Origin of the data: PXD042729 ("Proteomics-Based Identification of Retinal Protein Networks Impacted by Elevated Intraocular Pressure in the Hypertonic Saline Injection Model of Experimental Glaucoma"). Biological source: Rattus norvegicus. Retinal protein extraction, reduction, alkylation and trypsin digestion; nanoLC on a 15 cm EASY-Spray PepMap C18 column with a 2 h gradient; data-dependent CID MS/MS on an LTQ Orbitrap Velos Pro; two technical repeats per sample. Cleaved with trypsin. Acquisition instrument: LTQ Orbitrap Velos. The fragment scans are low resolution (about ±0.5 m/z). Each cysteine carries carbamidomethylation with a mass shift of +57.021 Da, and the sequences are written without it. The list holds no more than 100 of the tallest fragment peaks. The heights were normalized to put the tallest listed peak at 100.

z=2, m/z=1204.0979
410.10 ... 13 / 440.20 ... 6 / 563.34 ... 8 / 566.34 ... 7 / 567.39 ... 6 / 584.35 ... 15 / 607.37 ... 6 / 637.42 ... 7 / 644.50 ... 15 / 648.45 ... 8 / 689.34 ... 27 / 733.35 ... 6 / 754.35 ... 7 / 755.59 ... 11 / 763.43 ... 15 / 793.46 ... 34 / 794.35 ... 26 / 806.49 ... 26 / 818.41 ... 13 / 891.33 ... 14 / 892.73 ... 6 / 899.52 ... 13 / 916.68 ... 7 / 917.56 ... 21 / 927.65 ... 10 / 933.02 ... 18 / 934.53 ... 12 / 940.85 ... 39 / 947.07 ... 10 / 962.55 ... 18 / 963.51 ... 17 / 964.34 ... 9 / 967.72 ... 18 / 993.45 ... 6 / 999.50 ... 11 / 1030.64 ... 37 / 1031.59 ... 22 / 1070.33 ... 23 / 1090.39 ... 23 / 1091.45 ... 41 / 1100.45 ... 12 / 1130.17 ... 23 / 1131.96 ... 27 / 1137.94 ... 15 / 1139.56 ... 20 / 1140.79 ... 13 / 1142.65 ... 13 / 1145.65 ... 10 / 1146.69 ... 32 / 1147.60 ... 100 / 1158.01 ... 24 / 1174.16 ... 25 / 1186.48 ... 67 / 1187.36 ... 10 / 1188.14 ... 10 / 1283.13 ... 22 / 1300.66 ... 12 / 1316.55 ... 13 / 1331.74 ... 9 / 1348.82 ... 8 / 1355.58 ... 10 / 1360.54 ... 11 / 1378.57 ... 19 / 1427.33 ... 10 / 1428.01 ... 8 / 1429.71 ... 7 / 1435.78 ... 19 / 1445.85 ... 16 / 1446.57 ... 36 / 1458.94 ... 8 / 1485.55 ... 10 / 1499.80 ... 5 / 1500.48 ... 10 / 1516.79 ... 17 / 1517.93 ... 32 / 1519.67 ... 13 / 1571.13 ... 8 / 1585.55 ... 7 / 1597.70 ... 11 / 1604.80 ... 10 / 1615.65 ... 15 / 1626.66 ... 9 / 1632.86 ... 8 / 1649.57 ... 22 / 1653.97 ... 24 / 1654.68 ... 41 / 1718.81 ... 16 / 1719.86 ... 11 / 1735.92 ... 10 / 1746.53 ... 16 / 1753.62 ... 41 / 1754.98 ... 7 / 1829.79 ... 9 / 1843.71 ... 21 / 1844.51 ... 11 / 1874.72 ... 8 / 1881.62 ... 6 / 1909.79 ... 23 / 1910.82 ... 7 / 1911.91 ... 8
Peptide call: DLGAVAQVHAENGDIVEEEQKR - confident, 99%
Modified residues: none
Elemental formula: C100H163N31O38
Bond coverage: 12 of 21
Taxon: Rattus norvegicus
Order not fixed by the main ion series: G3-A6, Q7-V8, N12-G13, E18-R22
Annotation:
- b11, 1091.45
- y16^2, 940.85
- y8, 1030.64
- y21^2, 1146.69
- y5, 689.34
- y14, 1653.97
- y20^2, 1090.39
- y8 isotope, 1031.59
- y7, 917.56
- b10, 962.55
- y13, 1516.79
- b17, 1718.81
- y12, 1445.85
- b9, 891.33
- y7-18, 899.52
- y11, 1316.55
- y6, 818.41
- a10, 934.53
- b14-17, 1360.54
- b17 isotope, 1719.86
- y15-17, 1735.92
- y9, 1145.65
- b18-18, 1829.79
- b8, 754.35
- b7-18, 637.42
- y13-17, 1499.80